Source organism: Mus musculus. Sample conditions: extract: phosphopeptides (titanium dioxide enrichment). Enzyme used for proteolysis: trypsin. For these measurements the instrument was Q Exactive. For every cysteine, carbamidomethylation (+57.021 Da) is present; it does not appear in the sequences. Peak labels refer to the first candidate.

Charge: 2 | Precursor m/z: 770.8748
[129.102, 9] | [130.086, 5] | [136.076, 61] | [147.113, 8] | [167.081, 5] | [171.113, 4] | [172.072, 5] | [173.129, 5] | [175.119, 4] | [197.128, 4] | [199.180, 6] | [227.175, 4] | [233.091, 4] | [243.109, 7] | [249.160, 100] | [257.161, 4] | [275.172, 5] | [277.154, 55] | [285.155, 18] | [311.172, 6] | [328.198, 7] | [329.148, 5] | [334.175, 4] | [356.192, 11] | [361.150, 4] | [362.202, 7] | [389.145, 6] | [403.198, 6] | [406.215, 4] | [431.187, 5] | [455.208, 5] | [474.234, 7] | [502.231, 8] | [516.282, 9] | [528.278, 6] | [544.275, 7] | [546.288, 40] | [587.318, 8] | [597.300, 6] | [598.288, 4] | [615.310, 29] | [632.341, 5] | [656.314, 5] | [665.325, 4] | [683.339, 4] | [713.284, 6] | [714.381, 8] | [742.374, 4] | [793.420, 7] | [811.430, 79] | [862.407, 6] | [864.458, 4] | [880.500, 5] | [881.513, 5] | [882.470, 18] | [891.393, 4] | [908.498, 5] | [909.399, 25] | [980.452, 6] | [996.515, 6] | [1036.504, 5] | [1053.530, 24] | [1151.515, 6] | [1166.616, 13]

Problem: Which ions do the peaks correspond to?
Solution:
| m/z | ion |
|---|---|
| 147.113 | y1 |
| 275.172 | y2 |
| 362.202 | y3 |
| 546.288 | y5 |
| 713.284 | y6 |
| 909.399 | y8 |
| 455.208 | y8²⁺ |
| 980.452 | y9 |
| 1151.515 | y11 |
| 277.154 | b2 |
| 632.341 | b6 |
| 129.102 | y1-H2O |
| 130.086 | y1-NH3 |
| 257.161 | y2-H2O |
| 528.278 | y5-H2O |
| 714.381 | y7-H3PO4 |
| 891.393 | y8-H2O |
| 406.215 | y8-H3PO4²⁺ |
| 882.470 | y9-H3PO4 |
| 996.515 | y10-H3PO4 |
| 1053.530 | y11-H3PO4 |
| 1166.616 | y12-H3PO4 |
| 544.275 | b5-NH3 |
| 615.310 | b6-NH3 |
| 811.430 | b8-NH3 |
| 249.160 | a2 |
| 171.113 | int. LG |
| 172.072 | int. GN |
| 197.128 | int. PV |
| 199.180 | int. LL-CO |
| 227.175 | int. LL |
| 243.109 | int. GNA |
| 285.155 | int. LGN |
| 356.192 | int. LGNA |
| 136.076 | Imm-Y |

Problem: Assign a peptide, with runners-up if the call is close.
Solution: YLLGNAPVS(ph)PSSQK
ID confidence: 99%
Alternative assignments: none found